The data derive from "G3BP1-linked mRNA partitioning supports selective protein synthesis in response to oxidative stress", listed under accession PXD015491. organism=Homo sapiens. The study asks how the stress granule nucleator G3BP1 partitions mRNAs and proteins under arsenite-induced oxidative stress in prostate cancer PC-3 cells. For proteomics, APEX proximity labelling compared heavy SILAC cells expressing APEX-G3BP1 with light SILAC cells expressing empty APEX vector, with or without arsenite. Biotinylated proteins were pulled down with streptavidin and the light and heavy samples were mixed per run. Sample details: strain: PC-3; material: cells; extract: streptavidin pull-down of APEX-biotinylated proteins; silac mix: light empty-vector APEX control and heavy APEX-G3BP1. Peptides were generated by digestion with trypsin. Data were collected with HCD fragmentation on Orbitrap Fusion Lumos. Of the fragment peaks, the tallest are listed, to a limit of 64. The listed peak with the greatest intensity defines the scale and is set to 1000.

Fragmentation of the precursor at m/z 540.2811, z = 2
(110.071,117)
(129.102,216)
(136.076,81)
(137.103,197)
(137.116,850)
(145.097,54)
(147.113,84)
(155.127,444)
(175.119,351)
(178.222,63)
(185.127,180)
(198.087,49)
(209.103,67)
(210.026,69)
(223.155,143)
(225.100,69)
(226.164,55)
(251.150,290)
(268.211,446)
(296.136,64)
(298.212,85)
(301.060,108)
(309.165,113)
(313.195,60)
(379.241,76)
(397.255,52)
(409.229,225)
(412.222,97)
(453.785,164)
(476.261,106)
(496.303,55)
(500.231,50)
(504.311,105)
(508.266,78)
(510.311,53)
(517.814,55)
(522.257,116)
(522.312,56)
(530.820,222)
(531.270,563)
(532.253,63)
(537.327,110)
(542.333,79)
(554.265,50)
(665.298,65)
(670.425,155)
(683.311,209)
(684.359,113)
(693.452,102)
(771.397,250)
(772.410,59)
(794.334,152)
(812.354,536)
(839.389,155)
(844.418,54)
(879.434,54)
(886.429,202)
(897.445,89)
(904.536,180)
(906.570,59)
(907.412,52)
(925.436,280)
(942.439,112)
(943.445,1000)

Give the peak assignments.
137.116 y1-H2O
155.127 y1
268.211 y2
309.165 b3
379.241 y3-H2O
397.255 y3
531.270 p-H2O(2+)
554.265 b6
665.298 b7-H2O
683.311 b7
684.359 y6
771.397 y7
794.334 b8-H2O
812.354 b8
886.429 y8
897.445 a9
925.436 b9
943.445 y9

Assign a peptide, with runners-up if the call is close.
K(+8.01)GDSSAEELK(+8.01)
Posterior probability: 99%
Could also be: none close

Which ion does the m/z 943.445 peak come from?
You are looking at y9 at m/z 943.445, which corresponds to the last 9 residues (GDSSAEELK), charge 1+.